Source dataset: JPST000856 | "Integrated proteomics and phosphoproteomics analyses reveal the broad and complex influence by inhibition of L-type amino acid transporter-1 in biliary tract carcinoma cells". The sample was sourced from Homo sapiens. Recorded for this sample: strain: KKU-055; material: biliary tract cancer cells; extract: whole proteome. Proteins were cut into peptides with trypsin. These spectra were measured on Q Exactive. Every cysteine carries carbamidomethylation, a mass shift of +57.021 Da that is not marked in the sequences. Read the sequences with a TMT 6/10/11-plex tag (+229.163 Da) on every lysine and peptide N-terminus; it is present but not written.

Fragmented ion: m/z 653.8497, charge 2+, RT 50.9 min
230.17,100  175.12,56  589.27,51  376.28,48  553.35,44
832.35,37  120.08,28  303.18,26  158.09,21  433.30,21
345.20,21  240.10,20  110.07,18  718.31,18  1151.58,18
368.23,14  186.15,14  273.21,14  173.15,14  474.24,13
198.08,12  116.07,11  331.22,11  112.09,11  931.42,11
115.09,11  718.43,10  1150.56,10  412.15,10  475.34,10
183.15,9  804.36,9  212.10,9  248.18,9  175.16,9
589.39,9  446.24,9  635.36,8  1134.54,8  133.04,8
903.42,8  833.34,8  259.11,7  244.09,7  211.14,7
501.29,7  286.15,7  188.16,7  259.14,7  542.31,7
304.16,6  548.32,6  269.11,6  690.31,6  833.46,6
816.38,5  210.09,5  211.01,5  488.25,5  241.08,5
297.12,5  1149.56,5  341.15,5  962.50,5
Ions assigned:
* 230.17 = tag ion
* 345.20 = b1
* 376.28 = y1
* 446.24 = a2
* 474.24 = b2
* 475.34 = y2
* 589.27 = b3
* 589.39 = y3
* 690.31 = a4
* 718.31 = b4
* 718.43 = y4
* 804.36 = a5
* 832.35 = b5
* 833.46 = y5
* 903.42 = a6
* 931.42 = b6
* 962.50 = y6
Best hit: DEDENVK
Confidence in the match: 99%
Other contenders: none
Modifications: only the fixed ones
Chemical formula: C49[13C]8H93N11[15N]2O21
Monoisotopic mass: 1305.6818 Da
From protein: Nucleolar protein 14 (NOP14, P78316)
Position in protein: 301-307
Organism: Homo sapiens
Precursor neutral mass: 1305.685 Da